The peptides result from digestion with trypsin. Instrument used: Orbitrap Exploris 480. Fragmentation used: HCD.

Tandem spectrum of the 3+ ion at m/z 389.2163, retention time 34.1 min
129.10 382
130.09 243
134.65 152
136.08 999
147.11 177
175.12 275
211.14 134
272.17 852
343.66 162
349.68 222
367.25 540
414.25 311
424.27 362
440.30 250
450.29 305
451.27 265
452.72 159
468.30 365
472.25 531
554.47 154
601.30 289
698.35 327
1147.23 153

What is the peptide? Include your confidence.
RPLTPEAEPR [99%]

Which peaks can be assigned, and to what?
y1 at 175.12, y2 at 272.17, y4 at 472.25, y5 at 601.30, y6 at 698.35, y6^2+ at 349.68, b3 at 367.25, b4 at 468.30, b4-H2O at 450.29, b4-NH3 at 451.27, a4 at 440.30